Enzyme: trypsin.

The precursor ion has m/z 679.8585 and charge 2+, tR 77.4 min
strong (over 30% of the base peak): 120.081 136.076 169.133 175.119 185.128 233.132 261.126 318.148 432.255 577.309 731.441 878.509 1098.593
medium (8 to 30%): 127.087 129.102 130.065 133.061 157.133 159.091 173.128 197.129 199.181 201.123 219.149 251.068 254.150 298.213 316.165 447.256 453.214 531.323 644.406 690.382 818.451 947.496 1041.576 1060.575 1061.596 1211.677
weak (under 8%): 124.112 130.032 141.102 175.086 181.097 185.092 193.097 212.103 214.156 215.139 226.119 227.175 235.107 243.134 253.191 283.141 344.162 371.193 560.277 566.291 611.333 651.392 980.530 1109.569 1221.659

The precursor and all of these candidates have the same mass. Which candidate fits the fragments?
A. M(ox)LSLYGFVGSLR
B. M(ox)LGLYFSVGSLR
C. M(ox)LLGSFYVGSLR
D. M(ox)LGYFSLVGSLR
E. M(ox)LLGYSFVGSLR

Choice D (M(ox)LGYFSLVGSLR).

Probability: 0.99
Peak annotations: 120.081 = Imm-F, 136.076 = Imm-Y, 173.128 = internal SL-CO, 175.119 = y1, 197.129 = b2-CH4SO, 201.123 = internal SL, 233.132 = a2, 235.107 = internal FS, 254.150 = b3-CH4SO, 261.126 = b2, 318.148 = b3, 432.255 = y4, 447.256 = internal FSLV, 531.323 = y5, 644.406 = y6, 731.441 = y7, 878.509 = y8, 1041.576 = y9, 1098.593 = y10, 1211.677 = y11
Likely also present: LAIIEQLPSFAR [z=2] - 185.128 = b2, 298.213 = b3, 577.309 = y5, 818.451 = y7, 947.496 = y8, 1060.575 = y9